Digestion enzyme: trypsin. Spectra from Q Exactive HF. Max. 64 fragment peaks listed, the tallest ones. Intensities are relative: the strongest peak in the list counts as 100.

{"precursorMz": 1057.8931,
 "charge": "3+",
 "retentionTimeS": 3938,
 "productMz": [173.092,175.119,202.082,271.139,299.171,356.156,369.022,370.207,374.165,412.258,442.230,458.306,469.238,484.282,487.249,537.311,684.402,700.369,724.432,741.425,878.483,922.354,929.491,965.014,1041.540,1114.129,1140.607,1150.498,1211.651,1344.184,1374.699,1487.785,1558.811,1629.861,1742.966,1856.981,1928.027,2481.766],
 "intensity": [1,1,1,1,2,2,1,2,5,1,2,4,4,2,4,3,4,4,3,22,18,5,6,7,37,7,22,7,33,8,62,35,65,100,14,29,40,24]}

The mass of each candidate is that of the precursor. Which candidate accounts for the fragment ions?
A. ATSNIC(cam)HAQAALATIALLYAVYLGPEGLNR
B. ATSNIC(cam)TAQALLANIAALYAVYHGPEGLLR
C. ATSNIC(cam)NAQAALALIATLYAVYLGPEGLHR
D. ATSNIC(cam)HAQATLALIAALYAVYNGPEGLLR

The answer is ATSNIC(cam)TAQALLANIAALYAVYHGPEGLLR, option B. Counting the matched b and y ions gives 4 for A, 18 for B, 10 for C and 7 for D.

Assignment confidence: 99%
Ions assigned:
y1 175.119
y4 458.306
y6 684.402
y7 741.425
y8 878.483
y9 1041.540
y10 1140.607
y11 1211.651
y12 1374.699
y13 1487.785
y14 1558.811
y15 1629.861
y16 1742.966
y17 1856.981
y18 1928.027
b2 173.092
b4 374.165
b5 487.249
b4-H2O 356.156
b5-H2O 469.238
internal-SN 202.082
internal-AQA 271.139
internal-LAN 299.171
internal-ANIA 370.207